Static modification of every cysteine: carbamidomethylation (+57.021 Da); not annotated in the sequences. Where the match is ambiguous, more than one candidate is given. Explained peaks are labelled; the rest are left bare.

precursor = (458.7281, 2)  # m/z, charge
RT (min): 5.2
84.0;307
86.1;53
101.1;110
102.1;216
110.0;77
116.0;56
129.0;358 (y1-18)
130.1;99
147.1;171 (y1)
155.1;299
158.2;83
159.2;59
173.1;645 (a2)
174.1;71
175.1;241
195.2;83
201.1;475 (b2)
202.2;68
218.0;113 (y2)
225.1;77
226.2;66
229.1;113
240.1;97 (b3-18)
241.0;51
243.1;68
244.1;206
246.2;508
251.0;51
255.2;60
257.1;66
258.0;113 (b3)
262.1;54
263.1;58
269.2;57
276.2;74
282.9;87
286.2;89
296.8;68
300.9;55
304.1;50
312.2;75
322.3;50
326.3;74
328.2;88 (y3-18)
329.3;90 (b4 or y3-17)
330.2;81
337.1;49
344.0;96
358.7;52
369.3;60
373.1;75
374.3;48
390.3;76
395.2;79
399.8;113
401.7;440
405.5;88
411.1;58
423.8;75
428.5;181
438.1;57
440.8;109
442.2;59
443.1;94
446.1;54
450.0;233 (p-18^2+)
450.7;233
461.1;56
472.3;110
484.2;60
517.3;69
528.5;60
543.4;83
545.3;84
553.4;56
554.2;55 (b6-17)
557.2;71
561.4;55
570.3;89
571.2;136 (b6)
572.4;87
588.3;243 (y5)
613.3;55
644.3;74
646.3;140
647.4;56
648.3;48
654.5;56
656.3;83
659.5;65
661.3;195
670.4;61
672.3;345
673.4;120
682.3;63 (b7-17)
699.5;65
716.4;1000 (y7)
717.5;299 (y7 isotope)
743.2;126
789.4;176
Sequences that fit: {"AEGAQNQAK": "secure, 99%"}
Modified residues: none
Monoisotopic mass: 915.4410 Da
Precursor error: +0.7 ppm
Explained intensity: 33%
Bond coverage: 6 of 8
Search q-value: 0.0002
Observed mass: 915.442 Da

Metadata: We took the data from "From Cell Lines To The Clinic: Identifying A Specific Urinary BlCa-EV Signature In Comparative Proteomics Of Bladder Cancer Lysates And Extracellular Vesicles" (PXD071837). Sample origin: Homo sapiens. Digestion protease: trypsin. MS instrument: Orbitrap Eclipse | fragmentation: HCD. Fragment masses are of low resolution, good to about 0.5 m/z.